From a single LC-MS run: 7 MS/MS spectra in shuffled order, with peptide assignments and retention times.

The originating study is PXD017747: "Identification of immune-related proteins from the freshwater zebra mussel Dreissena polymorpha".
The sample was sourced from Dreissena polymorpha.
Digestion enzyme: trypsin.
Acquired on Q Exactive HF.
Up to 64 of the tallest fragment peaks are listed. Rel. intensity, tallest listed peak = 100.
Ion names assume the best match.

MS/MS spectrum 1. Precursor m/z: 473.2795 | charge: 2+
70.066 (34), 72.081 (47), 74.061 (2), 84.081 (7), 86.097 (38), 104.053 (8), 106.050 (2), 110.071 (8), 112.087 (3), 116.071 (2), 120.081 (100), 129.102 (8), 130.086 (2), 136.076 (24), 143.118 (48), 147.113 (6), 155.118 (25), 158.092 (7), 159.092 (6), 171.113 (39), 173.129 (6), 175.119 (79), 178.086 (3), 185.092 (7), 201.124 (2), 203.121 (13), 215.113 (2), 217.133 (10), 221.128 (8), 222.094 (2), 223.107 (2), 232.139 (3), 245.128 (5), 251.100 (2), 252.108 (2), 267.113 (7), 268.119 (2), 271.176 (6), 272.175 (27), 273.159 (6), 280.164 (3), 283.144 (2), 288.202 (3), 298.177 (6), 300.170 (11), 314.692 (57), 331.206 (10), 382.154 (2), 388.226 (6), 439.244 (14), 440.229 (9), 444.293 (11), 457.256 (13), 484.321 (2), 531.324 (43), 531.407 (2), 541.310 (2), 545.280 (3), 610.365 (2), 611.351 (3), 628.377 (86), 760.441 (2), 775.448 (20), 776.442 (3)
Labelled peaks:
120.081: F immonium
628.377: y6
175.119: y1
314.692: y6++
143.118: a2
72.081: V immonium
171.113: b2
86.097: L/I immonium
70.066: P immonium
272.175: y2
775.448: y7
300.170: b3-H2O
158.092: y1-NH3
271.176: y5++
388.226: y7++
112.087: R-NH3 immonium
611.351: y6-NH3
610.365: y6-H2O
484.321: y4
Interpretation: GLFSGVLPR [0.85]
RT: 58.8 min

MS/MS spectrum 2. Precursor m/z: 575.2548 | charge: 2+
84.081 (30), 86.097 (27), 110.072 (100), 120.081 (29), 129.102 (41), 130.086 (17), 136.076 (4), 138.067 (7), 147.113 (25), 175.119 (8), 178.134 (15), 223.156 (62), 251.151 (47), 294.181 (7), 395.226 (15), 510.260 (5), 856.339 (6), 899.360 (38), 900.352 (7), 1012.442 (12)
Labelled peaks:
110.072: H immonium
223.156: a2
251.151: b2
129.102: y1-H2O
899.360: y8
84.081: K-NH3 immonium
120.081: F immonium
86.097: L/I immonium
147.113: y1
130.086: y1-NH3
395.226: y3
1012.442: y9
294.181: y2
856.339: b8
510.260: y4
Interpretation: HLGGC[+57.0215]DDTFK [0.99]
RT: 23.3 min

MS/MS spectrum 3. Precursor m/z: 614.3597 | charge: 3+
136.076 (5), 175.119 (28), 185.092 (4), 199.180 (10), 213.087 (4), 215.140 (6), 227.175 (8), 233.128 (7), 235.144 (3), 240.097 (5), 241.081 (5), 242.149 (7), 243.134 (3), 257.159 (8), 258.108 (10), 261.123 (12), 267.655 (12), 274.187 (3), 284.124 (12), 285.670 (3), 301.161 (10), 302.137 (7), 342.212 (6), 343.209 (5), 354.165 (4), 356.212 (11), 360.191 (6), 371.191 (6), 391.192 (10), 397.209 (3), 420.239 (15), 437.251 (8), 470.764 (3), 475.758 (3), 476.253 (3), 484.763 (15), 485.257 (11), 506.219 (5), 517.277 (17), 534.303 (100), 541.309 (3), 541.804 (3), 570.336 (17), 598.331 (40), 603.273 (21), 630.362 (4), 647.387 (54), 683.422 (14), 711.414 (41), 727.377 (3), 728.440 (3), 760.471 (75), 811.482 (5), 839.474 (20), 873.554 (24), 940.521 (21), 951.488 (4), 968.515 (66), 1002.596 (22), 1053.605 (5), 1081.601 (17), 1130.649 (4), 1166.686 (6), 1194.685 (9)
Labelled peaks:
534.303: y4
760.471: y6
968.515: b9
647.387: y5
711.414: b7
598.331: b6
175.119: y1
873.554: y7
1002.596: y8
940.521: a9
839.474: b8
517.277: y4-NH3
570.336: a6
1081.601: b10
484.763: b9++
420.239: b8++
683.422: a7
267.655: y4++
261.123: int. PY
356.212: b7++
199.180: int. IL-CO
258.108: int. QE
301.161: b3
1194.685: b11
227.175: int. IL
437.251: y3
257.159: y2-NH3
233.128: int. PY-CO
242.149: int. LQ
1166.686: a11
215.140: int. EI-CO
360.191: int. PYV
371.191: int. LQE
136.076: Y immonium
1053.605: a10
811.482: a8
240.097: int. QE-H2O
951.488: b9-NH3
630.362: y5-NH3
1130.649: y9
185.092: int. PS
476.253: b9-NH3++
243.134: int. EI
274.187: y2
475.758: b9-H2O++
541.309: b10++
Interpretation: GSRPSILQEILLPYVR [0.99]
RT: 80.7 min

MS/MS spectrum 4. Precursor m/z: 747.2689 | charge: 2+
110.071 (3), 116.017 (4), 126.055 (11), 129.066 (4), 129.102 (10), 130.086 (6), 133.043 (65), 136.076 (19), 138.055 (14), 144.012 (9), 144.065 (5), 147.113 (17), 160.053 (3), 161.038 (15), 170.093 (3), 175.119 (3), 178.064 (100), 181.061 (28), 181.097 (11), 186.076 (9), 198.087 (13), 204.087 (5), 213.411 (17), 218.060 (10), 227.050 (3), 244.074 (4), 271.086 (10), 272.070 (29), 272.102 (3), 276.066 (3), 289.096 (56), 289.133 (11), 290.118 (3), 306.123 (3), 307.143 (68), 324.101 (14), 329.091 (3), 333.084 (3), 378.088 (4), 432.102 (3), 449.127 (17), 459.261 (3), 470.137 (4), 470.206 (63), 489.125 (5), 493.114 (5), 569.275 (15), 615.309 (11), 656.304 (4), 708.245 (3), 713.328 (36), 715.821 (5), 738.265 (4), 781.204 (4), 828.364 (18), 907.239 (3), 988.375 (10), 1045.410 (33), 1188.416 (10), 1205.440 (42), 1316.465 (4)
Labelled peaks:
307.143: y2
133.043: a1
470.206: y3
289.096: b2
1205.440: y10
713.328: y6
1045.410: y9
272.070: b2-NH3
136.076: Y immonium
828.364: y7
147.113: y1
449.127: b3
569.275: y4
324.101: int. YC[+57.0215]
289.133: y2-H2O
129.102: y1-H2O
271.086: b2-H2O
988.375: y8
1188.416: y10-NH3
218.060: int. C[+57.0215]G
130.086: y1-NH3
493.114: int. C[+57.0215]GC[+57.0215]D
489.125: b4-NH3
656.304: y5
738.265: precursor-H2O++
378.088: int. C[+57.0215]GC[+57.0215]
1316.465: y11-NH3
781.204: b6
290.118: y2-NH3
333.084: int. GC[+57.0215]D
432.102: b3-NH3
907.239: b8-H2O
276.066: int. C[+57.0215]D
Interpretation: C[+57.0215]QC[+57.0215]GC[+57.0215]DGSVYC[+57.0215]K [0.99]
RT: 21.2 min

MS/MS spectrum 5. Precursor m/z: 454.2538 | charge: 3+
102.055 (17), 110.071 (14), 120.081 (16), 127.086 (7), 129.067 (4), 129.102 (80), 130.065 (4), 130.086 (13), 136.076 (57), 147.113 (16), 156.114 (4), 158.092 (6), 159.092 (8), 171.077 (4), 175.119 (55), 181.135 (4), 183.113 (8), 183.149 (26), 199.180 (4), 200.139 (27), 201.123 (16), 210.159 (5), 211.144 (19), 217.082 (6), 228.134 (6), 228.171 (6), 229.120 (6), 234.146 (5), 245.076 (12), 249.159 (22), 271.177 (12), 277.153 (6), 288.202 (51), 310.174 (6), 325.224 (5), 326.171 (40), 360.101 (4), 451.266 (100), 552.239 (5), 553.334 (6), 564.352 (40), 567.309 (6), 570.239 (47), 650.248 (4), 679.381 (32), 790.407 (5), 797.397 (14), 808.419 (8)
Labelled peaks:
451.266: y3
136.076: Y immonium
175.119: y1
288.202: y2
570.239: int. PLDED
326.171: int. PLD
564.352: y4
679.381: y5
249.159: int. LY-CO
211.144: b2-NH3
102.055: E immonium
201.123: int. LD-CO
797.397: b7
245.076: int. DE
271.177: y2-NH3
808.419: y6
158.092: y1-NH3
217.082: int. DE-CO
228.171: b2
553.334: b5
229.120: int. LD
277.153: int. LY
790.407: y6-H2O
210.159: b2-H2O
325.224: b3
360.101: int. DED
Interpretation: KVPLDEDLYIR [0.99]
RT: 52.4 min

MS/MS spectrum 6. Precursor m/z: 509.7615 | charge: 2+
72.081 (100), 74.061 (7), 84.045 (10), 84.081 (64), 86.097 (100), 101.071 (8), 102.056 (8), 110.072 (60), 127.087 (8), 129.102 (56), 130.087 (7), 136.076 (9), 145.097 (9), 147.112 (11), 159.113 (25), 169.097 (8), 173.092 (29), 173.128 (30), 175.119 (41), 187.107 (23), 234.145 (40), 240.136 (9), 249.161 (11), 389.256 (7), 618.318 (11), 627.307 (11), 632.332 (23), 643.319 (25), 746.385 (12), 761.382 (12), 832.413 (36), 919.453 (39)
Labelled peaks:
86.097: L/I immonium
72.081: V immonium
175.119: y1
919.453: y8
832.413: y7
159.113: a2
187.107: b2
632.332: y5
761.382: y6
84.045: E-H2O immonium
240.136: b3-H2O
169.097: b2-H2O
102.056: E immonium
389.256: y3
74.061: T immonium
Interpretation: VSAENETLR [0.99]
RT: 23.3 min

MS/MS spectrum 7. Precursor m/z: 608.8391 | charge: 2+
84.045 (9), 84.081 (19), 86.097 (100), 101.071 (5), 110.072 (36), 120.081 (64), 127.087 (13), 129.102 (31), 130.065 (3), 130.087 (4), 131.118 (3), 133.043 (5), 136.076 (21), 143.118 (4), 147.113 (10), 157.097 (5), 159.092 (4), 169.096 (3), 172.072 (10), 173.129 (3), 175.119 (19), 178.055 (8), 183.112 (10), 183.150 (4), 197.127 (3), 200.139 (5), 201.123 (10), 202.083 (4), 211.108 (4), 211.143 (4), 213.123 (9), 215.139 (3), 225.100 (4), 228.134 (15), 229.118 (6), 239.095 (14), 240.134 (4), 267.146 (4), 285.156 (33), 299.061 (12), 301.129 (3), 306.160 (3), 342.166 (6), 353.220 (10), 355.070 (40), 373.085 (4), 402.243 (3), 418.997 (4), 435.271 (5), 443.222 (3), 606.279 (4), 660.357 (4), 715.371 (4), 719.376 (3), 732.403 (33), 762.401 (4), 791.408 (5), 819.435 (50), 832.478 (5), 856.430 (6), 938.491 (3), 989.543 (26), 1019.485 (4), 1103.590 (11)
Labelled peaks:
86.097: L/I immonium
120.081: F immonium
819.435: y7
732.403: y6
285.156: b3
989.543: y9
175.119: y1
228.134: b2
1103.590: y10
172.072: int. NG
201.123: int. IS
183.112: int. IS-H2O
84.045: E-H2O immonium
435.271: y3
200.139: a2
267.146: b3-H2O
211.108: b2-NH3
715.371: y6-NH3
173.129: int. IS-CO
169.096: int. PA
Interpretation: INGISPAEFLR [0.99]
RT: 71.0 min